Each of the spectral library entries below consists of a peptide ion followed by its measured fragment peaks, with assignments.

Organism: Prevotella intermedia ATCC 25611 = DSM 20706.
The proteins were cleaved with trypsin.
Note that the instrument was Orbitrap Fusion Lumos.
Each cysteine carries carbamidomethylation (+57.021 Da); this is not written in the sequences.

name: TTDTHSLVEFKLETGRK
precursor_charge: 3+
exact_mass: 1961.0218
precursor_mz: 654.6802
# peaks
110.071   257 [immonium H]
120.080   199 [immonium F]
129.102   1000 [y1-H2O]
130.086   272 [y1-NH3]
136.075   395
147.113   270 [y1]
173.128   134
175.108   187 [a2]
175.119   158
215.139   398
274.122   138
276.171   175 [int(FK)]
294.181   140
381.214   354
381.698   295
438.241   149
461.284   277 [y4]
473.760   530
489.791   216 [y8++]
523.294   150
541.245   255
575.315   177
590.326   508 [y5]
621.333   179
645.321   167
648.678   153 [precursor-H2O+++]
672.322   239
703.411   878 [y6]
728.864   185
739.348   132
772.434   273 [y13++]
779.388   185
831.506   189 [y7]
852.424   146
855.421   210 [b8]
880.471   337 [y15++]
978.576   141 [y8]
984.463   297 [b9]
1107.615   191 [y9]
1131.535   142 [b10]
//
Reliability: 99%

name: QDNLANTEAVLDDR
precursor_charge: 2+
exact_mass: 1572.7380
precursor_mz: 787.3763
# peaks
99.091   215
101.071   106 [a1]
129.102   102
147.113   177
175.119   397 [y1]
178.245   94
227.066   92 [b2-NH3]
244.093   319 [b2]
282.181   123
290.146   586 [y2]
298.107   122
340.125   156 [b3-H2O]
341.110   503 [b3-NH3]
358.136   313 [b3]
405.173   134 [y3]
411.190   109
425.215   111
426.198   218
443.224   109 [a4]
454.194   360 [b4-NH3]
468.246   226
471.221   101 [b4]
486.257   134
518.258   316 [y4]
525.233   96 [b5-NH3]
539.281   121
582.332   90
617.326   139 [y5]
688.364   377 [y6]
768.464   123
778.371   313 [precursor-H2O++]
817.405   236 [y7]
918.453   451 [y8]
1014.487   88 [y9-H2O]
1015.475   212 [y9-NH3]
1032.496   921 [y9]
1086.513   145 [y10-NH3]
1103.534   1000 [y10]
1216.623   120 [y11]
1330.662   162 [y12]
//
Reliability: 99%

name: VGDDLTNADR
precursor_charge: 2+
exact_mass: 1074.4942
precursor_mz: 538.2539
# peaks
84.081   250
86.097   454 [immonium L/I]
88.513   92
107.246   100
107.938   87
110.071   119
120.796   97
129.103   725 [a2]
130.087   151
136.076   149
146.045   92
147.113   155
157.098   167 [b2]
167.787   111
175.120   484 [y1]
178.242   261
200.140   154
201.124   156
215.139   89 [int(LT)]
226.766   102
272.125   129 [b3]
361.187   113 [y3]
379.712   161
387.153   160 [b4]
471.744   96
475.230   197 [y4]
576.278   594 [y5]
590.320   102
689.364   376 [y6]
716.212   97
725.344   91
758.421   198
790.381   98
791.409   108
804.392   199 [y7]
815.142   90
878.451   110
919.418   356 [y8]
976.441   1000 [y9]
1045.318   103
//
Reliability: 99%